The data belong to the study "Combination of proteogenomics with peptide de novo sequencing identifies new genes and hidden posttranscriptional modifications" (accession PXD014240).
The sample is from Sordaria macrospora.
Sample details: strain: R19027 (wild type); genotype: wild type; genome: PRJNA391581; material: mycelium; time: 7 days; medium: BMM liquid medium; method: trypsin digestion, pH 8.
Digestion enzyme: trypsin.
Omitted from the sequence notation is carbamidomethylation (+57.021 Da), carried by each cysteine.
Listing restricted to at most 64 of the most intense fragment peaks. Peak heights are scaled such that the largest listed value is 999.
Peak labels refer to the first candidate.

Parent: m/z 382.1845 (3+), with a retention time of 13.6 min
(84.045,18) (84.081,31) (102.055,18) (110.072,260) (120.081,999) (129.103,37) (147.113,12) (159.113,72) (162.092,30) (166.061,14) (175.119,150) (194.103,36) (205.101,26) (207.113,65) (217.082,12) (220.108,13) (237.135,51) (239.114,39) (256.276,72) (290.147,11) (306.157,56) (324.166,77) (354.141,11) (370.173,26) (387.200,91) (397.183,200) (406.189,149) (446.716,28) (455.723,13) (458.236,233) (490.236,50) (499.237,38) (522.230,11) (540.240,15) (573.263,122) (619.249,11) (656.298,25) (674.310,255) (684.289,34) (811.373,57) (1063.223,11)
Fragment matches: 110.072: immonium H | 120.081: immonium F | 175.119: y1 | 194.103: y3²⁺ | 207.113: a2 | 217.082: internal TD | 237.135: internal VH | 239.114: internal HT | 290.147: y2 | 306.157: internal SVH-H2O | 324.166: internal SVH | 354.141: internal HTD | 370.173: y3-NH3 | 387.200: y3 | 397.183: y7-H2O²⁺ | 406.189: y7²⁺ | 446.716: y8-H2O²⁺ | 455.723: y8²⁺ | 458.236: y4 | 490.236: y9-H2O²⁺ | 499.237: y9²⁺ | 573.263: y5 | 656.298: y6-H2O | 674.310: y6 | 811.373: y7
Possible identities:
  FSVHTDAPDR - 0.99
Chemical formula: C49H73N15O17 | Matched intensity: 88% | Bonds covered: 9 of 9 | Protein: Oxysterol-binding protein (SMACR_04218, A0A8S8ZQZ7) | Species: Sordaria macrospora | Specificity: one end was not made by the enzyme